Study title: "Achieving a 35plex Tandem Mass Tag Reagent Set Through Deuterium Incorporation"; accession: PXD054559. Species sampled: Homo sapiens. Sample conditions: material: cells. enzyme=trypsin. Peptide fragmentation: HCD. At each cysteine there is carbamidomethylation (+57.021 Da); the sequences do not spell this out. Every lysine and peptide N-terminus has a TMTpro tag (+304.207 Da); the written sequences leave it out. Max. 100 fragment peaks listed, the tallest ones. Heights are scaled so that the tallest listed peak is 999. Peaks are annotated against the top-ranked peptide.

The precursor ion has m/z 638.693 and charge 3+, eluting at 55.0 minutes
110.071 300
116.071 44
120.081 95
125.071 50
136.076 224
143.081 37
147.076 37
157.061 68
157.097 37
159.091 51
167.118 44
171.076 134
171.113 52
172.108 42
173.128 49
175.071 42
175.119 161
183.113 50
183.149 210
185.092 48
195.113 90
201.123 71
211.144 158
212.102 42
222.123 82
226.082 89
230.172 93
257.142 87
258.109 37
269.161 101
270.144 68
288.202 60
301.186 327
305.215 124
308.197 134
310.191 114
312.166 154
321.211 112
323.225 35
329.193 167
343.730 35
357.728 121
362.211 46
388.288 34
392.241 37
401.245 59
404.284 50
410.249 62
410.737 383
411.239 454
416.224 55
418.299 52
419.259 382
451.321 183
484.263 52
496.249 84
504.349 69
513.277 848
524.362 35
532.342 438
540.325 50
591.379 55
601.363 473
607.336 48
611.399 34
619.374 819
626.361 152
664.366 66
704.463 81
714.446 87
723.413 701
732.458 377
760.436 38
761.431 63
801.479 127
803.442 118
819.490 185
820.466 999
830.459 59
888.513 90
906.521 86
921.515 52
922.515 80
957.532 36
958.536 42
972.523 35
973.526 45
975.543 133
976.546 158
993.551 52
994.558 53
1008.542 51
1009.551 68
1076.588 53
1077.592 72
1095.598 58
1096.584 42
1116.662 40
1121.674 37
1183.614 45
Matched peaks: 820.466 [y8], 513.277 [y5], 619.374 [b3], 723.413 [y7], 601.363 [b3-H2O], 532.342 [b2], 410.737 [y8++], 419.259 [b1], 732.458 [b4], 183.149 [internal PL-CO], 819.490 [b5], 329.193 [y3], 175.119 [y1], 211.144 [internal PL], 976.546 [b7-H2O 13C], 312.166 [y3-NH3], 626.361 [y6], 308.197 [internal PPL], 975.543 [b7-H2O], 801.479 [b5-H2O], 305.215 [whole tag], 803.442 [y8-NH3], 195.113 [internal PP], 888.513 [b6-H2O], 257.142 [y5++], 714.446 [b4-H2O], 906.521 [b6], 496.249 [y5-NH3], 704.463 [a4], 201.123 [internal LS], 504.349 [a2], 157.061 [internal SS-H2O], 591.379 [a3], 416.224 [y4], 1076.588 [b8-H2O], 994.558 [b7 13C], 993.551 [b7], 921.515 [y9], 1008.542 [y10], 183.113 [internal LS-H2O], 173.128 [internal LS-CO], 185.092 [internal PS], 362.211 [y7++], 167.118 [internal PP-CO], 175.071 [internal SS], 147.076 [internal SS-CO], 157.097 [internal PS-CO], 957.532 [precursor++]
Top hit: NLSLSSSTPPLPSPGR
Certainty: 99%
Next best: none close
PTMs: only the fixed ones; Molecular formula: C77[13C]7H141N21[15N]2O27; Theoretical neutral mass: 1913.0543 Da; Share of listed intensity explained: 68%; Cleavages seen: 14 of 15; From protein: WAS/WASL-interacting protein family member 1 (WIPF1, O43516); Position in protein: 338-353; Taxon: Homo sapiens; Observed mass: 1913.057 Da